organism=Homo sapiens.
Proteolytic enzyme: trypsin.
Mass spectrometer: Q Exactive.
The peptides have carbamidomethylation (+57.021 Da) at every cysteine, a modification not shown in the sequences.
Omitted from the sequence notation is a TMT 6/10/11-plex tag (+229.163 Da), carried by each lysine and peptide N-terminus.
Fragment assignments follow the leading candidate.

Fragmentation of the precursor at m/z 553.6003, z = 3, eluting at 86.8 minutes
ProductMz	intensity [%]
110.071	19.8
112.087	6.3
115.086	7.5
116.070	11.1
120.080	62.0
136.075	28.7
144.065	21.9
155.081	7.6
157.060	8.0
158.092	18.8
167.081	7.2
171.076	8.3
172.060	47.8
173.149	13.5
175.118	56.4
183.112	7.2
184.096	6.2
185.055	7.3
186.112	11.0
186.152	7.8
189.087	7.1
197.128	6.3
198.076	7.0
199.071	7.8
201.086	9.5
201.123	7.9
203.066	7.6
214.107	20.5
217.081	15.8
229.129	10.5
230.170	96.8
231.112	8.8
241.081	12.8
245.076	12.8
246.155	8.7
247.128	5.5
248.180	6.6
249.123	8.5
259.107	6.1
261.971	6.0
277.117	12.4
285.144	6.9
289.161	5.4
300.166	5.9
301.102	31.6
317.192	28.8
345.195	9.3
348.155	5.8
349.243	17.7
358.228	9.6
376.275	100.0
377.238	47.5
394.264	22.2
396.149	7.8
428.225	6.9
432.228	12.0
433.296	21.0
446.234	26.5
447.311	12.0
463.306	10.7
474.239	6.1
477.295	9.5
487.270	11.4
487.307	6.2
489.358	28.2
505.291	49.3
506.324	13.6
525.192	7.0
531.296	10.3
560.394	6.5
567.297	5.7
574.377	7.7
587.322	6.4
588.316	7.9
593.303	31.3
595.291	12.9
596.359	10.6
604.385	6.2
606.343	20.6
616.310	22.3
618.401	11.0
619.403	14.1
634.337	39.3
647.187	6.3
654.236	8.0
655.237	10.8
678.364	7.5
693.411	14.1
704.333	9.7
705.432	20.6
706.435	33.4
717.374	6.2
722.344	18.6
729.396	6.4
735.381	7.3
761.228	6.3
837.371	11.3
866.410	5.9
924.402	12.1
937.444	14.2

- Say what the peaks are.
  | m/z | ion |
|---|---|
| 175.118 | y1 +R |
| 246.155 | y2 +A |
| 317.192 | y3 +A |
| 446.234 | y4 +E |
| 593.303 | y5 +F |
| 722.344 | y6 +E |
| 837.371 | y7 +D |
| 924.402 | y8 +S |
| 377.238 | b1 +F |
| 505.291 | b2 +Q |
| 634.337 | b3 +E |
| 735.381 | b4 +T |
| 937.444 | b6 +SD |
| 158.092 | y1-NH3 |
| 229.129 | y2-NH3 |
| 300.166 | y3-NH3 |
| 428.225 | y4-H2O |
| 704.333 | y6-H2O |
| 717.374 | b4-H2O |
| 349.243 | a1 |
| 606.343 | a3 |
| 348.155 | internal FEA |
| 112.087 | imm(R-NH3) |
| 120.080 | imm(F) |
| 230.170 | cleaved tag |

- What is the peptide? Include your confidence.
  FQETSDEFEAAR
Certainty: 99%
Alternatives: nothing close